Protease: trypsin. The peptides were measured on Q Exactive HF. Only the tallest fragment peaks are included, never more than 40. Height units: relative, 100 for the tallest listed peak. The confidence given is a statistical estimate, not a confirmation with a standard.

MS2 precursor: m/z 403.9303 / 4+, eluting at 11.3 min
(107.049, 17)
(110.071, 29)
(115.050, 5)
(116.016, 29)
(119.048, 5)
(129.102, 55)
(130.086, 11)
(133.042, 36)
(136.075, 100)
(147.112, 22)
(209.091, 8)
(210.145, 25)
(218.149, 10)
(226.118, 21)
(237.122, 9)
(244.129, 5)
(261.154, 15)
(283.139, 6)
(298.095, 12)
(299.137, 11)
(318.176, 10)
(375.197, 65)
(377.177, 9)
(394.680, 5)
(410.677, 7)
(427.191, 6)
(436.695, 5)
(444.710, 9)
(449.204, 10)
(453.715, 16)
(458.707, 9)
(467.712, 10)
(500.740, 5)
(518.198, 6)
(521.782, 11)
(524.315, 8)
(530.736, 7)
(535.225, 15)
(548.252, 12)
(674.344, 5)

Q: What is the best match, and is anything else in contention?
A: {"HC[Carbamidomethyl]KPFTYSGC[Carbamidomethyl]GGNK": "very strong"}

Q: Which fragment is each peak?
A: 110.071 = H immonium; 115.050 = int. GG; 129.102 = y(1)-18; 130.086 = y(1)-17; 133.042 = C(cam) immonium; 136.075 = Y immonium; 147.112 = y(1); 244.129 = y(2)-17; 261.154 = y(2); 298.095 = b(2); 318.176 = y(3); 375.197 = y(4); 377.177 = b(6)-18^2; 458.707 = b(7)-18^2; 467.712 = b(7)^2; 518.198 = y(5)-17; 530.736 = b(9)-18^2; 535.225 = y(5)

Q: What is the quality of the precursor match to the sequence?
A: Referenced to the computed m/z of 403.9303, the error is -0.1 ppm.

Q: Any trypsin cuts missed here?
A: None.

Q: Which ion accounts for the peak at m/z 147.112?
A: The peak at m/z 147.112 is the ion y(1), which here means the last residue (K), charge 1+.